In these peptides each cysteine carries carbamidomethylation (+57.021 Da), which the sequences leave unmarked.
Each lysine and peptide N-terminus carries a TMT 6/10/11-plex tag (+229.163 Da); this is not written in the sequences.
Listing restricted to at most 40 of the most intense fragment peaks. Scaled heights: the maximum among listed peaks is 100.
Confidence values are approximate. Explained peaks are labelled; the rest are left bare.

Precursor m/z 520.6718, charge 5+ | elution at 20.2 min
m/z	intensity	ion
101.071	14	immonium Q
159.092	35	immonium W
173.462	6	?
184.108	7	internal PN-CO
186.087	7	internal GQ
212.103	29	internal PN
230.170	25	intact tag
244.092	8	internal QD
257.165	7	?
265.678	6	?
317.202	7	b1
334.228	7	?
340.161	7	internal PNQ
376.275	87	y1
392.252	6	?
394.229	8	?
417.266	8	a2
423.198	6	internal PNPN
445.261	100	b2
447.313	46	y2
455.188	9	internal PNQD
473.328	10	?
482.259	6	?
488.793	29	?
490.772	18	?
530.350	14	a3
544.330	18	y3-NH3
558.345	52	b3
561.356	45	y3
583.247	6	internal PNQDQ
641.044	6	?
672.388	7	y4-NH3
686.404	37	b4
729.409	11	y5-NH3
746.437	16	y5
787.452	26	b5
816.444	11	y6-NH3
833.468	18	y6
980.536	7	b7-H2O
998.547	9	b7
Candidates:
  SQIQTPNPNQDQWSGQNAK, probability 0.99
Chemical formula: C105[13C]8H177N31[15N]2O37
Monoisotopic mass: 2598.3192 Da
Precursor mass error: +1.3 ppm
Backbone bonds with an ion: 11 of 18
Species: Homo sapiens
Measured neutral mass: 2598.323 Da
Order taken from the database: P6-N7, P8-W13, G15-Q16

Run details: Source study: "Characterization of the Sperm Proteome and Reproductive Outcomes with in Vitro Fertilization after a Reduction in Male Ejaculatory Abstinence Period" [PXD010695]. Sampled organism(s): Homo sapiens. Experimental condition: material: sperm from semen; clinical group: normal. Protein cleavage by trypsin. These are HCD spectra acquired on Orbitrap Fusion.